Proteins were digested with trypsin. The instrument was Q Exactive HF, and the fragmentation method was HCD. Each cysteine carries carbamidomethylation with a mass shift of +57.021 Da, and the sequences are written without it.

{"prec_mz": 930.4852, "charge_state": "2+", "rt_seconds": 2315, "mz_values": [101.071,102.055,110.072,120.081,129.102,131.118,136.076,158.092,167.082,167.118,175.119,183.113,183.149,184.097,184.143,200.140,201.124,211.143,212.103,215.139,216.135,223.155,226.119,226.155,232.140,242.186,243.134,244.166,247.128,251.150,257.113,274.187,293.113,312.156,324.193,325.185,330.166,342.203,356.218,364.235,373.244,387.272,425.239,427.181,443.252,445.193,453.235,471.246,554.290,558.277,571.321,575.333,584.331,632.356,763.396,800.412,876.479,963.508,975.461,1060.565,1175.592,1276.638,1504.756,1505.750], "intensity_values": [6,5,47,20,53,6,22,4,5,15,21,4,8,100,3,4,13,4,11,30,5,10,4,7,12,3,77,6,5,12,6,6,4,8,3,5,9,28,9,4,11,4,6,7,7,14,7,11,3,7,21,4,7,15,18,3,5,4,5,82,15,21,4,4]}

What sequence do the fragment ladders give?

Precursor at m/z 930.4852 and 2+, hence neutral mass 1858.956 Da.

y ions: C-terminus first, starting mass water plus a proton (19.018):
y1 175.119: +156.101 = R
y2 274.187: +99.068 = V
y3 387.272: +113.085 = L/I
y5 575.333: +188.061 = possibly G + M, or S + T (order not shown)
y6 632.356: +57.023 = G
y7 763.396: +131.040 = M
y8 876.479: +113.083 = L/I
y9 963.508: +87.029 = S
y10 1060.565: +97.057 = P
y11 1175.592: +115.027 = D
y12 1276.638: +101.046 = T
y(n) 1504.756: +228.118 = possibly D + L/I, or E + V (order not shown)
The last y ion falls 355.21 short of MH+, which corresponds to a gap (residues unknown)

b series (read from the N-terminus; start 1.007, a proton):
b2 243.134: +242.127 = possibly E + L/I, or K + N (order not shown)
b3 356.218: +113.084 = L/I
b(n) 584.331: +228.113 = possibly D + L/I, or E + V, or M + P (order not shown)
b(n) 800.412: +216.081 = possibly D + T, or E + S (order not shown)

Result: [242.127]L[228.113]TDPSLMG[188.061]LVR, incomplete where a mass is shown. I and L are not distinguished.

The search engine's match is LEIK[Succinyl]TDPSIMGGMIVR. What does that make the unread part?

LE weighs 242.127, for the gap of 242.127.
K[Succinyl] weighs 228.111, for the gap of 228.113.
GM weighs 188.062, for the gap of 188.061.
The peptide's calculated mass is 1858.953 Da.

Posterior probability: 0.99
Fragment ions: 1060.57: y10 | 243.13: b2 | 215.14: a2 | 1276.64: y12 | 175.12: y1 | 763.40: y7 | 1175.59: y11 | 632.36: y6 | 445.19: internal K[Succinyl]TD | 471.25: internal EIK[Succinyl] | 356.22: b3 | 584.33: b4 | 443.25: internal IK[Succinyl]T | 558.28: internal IK[Succinyl]TD | 453.24: internal EIK[Succinyl]-H2O | 427.18: internal K[Succinyl]TD-H2O | 274.19: y2 | 425.24: internal IK[Succinyl]T-H2O | 876.48: y8 | 102.06: Imm-E | 963.51: y9 | 387.27: y3 | 1505.75: y13 isotope | 1504.76: y13 | 158.09: y1-NH3 | 575.33: y5 | 800.41: b6